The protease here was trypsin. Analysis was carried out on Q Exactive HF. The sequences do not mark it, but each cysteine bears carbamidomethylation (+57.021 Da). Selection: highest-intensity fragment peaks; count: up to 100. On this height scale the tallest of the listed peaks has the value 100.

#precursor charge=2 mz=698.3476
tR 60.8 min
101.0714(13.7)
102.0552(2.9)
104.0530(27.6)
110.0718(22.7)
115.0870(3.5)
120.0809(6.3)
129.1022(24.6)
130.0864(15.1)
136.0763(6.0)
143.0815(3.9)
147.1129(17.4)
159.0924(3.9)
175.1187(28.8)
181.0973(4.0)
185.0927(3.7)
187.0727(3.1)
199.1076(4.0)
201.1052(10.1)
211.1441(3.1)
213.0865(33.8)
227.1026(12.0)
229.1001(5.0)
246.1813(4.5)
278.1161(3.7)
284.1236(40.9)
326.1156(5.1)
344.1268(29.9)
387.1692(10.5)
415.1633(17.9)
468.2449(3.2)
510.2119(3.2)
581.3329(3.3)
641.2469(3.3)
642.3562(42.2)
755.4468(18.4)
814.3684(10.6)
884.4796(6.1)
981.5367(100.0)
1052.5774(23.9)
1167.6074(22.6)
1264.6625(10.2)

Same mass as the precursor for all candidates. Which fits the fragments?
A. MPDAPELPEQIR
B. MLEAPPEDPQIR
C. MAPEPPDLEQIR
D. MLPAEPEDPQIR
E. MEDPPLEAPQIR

A fits best. Matched b and y fragment ions: 11 for A, 2 for B, 2 for C, 2 for D and 2 for E.

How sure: 0.99
Assignments:
101.0714 → immonium Q
102.0552 → immonium E
104.0530 → immonium M
175.1187 → y1
185.0927 → int. PD-CO
187.0727 → int. DA
199.1076 → int. PE-CO
201.1052 → a2
211.1441 → int. LP
213.0865 → int. PD
227.1026 → int. PE
229.1001 → b2
284.1236 → int. PDA
326.1156 → b3-H2O
344.1268 → b3
387.1692 → a4
415.1633 → b4
468.2449 → int. LPEQ
642.3562 → y5
755.4468 → y6
884.4796 → y7
981.5367 → y8
1052.5774 → y9
1167.6074 → y10
1264.6625 → y11